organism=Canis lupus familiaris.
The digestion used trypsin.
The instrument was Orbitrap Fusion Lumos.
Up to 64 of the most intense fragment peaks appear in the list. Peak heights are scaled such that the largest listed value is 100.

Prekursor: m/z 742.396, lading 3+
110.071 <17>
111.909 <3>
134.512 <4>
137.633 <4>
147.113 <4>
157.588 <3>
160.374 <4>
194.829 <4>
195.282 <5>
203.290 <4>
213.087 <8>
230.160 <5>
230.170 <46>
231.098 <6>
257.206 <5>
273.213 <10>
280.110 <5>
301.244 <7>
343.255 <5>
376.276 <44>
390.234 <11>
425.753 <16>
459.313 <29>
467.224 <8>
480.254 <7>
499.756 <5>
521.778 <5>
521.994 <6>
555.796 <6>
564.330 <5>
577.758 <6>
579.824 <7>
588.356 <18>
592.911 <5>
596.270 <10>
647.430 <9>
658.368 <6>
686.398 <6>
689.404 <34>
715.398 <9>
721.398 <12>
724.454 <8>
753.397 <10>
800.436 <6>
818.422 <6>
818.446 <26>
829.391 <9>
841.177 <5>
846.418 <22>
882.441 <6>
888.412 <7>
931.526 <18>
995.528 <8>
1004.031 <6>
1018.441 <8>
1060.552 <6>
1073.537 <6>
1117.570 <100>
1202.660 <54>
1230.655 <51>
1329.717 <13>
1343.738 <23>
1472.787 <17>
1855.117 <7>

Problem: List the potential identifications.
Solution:
1. (tmt)-DRESEITGILETEM(ox)K(tmt) (99%)

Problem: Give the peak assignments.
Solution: {"tag ion": 230.170, "y1": 376.276, "y2-CH4SO": 459.313, "b6²⁺": 480.254, "b7-H2O²⁺": 521.778, "y3-CH4SO": 588.356, "y4-CH4SO": 689.404, "y4": 753.397, "a5": 818.422, "y5-CH4SO": 818.446, "b5-NH3": 829.391, "b5": 846.418, "y5": 882.441, "y6-CH4SO": 931.526, "y6": 995.528, "b7": 1060.552, "b8": 1117.570, "a9": 1202.660, "b9": 1230.655, "b10": 1343.738, "b11": 1472.787}

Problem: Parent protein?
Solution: Interferon-induced protein 44 (A0A8C0YZV0), residues 141 to 155 (shared; other genes: 1).

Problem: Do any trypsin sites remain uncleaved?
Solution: 1 left uncut: after R2.

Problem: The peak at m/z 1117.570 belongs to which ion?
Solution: The ion b8 gives the peak at m/z 1117.570; it corresponds to the first 8 residues (DRESEITG), charge 1+.